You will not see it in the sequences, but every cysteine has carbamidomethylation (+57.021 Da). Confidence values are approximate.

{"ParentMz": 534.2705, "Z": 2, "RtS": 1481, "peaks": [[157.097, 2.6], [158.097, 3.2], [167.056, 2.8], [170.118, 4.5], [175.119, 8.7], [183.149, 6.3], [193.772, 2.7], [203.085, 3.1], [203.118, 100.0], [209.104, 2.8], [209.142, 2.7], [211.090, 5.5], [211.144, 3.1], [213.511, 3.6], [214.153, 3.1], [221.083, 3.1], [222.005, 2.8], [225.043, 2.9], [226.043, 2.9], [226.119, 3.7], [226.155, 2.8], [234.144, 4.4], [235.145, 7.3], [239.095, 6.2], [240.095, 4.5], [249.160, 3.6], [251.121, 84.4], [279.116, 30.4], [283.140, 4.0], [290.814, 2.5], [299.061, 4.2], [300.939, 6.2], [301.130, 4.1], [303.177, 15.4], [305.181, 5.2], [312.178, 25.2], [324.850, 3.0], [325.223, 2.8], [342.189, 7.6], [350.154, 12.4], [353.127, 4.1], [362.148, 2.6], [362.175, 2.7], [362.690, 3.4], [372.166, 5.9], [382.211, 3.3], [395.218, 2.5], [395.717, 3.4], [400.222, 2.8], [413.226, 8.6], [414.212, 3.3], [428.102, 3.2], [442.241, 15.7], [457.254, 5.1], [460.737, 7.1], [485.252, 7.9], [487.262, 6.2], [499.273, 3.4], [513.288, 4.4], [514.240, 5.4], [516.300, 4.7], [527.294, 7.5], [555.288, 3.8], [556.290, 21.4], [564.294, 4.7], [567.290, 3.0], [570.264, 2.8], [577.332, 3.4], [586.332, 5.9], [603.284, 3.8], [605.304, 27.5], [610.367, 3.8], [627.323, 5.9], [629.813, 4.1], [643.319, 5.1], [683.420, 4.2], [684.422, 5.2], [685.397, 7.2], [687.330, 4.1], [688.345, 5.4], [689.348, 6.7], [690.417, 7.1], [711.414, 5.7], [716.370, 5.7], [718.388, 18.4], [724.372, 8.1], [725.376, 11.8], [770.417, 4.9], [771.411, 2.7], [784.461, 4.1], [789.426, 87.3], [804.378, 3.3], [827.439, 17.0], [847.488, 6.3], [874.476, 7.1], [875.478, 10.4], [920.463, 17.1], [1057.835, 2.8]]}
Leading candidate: FMALYHASK, 99%
Elemental formula: C50H74N12O12S
Calculated mass: 1066.5270 Da
Error: -0.5 ppm
Intensity explained: 38%
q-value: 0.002
Precursor neutral mass: 1066.526 Da
Residues whose order the peaks leave open: S8-K9
Annotation: 789.426 y(7), 251.121 a(2), 279.116 b(2), 605.304 y(5), 718.388 y(6), 920.463 y(8), 442.241 y(4), 350.154 b(3), 485.252 int. ALYH, 460.737 y(8)^2, 372.166 int. YHA, 305.181 y(3), 234.144 y(2), 414.212 int. LYH, 771.411 y(7)-H2O, 395.218 y(7)^2

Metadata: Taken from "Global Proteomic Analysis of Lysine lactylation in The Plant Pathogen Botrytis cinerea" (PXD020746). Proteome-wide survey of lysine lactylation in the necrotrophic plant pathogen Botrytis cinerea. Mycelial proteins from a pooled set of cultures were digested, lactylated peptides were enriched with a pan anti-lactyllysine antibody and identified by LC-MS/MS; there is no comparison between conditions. Recorded for this sample: organism: Botrytis cinerea; strain: B05.10; material: mycelium; genotype: wild type; medium: YEPD; extract: anti-lactyllysine enriched tryptic peptides. The proteins were cleaved with trypsin. The spectra come from Q Exactive HF, and fragmentation was by HCD.